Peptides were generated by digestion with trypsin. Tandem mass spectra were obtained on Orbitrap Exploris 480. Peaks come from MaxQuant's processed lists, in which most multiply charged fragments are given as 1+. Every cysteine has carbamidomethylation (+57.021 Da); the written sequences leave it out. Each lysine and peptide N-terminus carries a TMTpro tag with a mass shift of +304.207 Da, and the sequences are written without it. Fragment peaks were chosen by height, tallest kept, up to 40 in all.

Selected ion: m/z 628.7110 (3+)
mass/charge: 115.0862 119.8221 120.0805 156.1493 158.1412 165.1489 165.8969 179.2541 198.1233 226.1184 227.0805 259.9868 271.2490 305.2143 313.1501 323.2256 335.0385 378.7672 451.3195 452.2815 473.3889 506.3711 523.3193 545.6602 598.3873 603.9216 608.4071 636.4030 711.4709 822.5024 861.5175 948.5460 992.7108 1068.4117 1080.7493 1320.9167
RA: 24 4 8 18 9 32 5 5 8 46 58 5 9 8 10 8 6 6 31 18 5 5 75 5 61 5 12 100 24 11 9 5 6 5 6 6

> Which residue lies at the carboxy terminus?
Lysine, i.e. K.

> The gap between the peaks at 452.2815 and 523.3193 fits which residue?
Measured gap 71.0378 versus residue mass 71.0371: a match to alanine (A).

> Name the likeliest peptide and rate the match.
FALPQSPQLFK (0.99)

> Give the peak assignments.
imm. F at 120.0805, internal PQ-CO at 198.1233, internal PQ at 226.1184, cleaved tag at 305.2143, internal PQS at 313.1501, y1+ at 451.3195, b1+ at 452.2815, b2+ at 523.3193, y2+ at 598.3873, a3+ at 608.4071, b3+ at 636.4030, y3+ at 711.4709, y4-NH3+ at 822.5024, b5+ at 861.5175, b6+ at 948.5460

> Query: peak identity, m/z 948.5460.
You are looking at b6+ at m/z 948.5460, which corresponds to the first 6 residues (FALPQS), charge 1+.

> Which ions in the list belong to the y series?
y1, y2 and y3.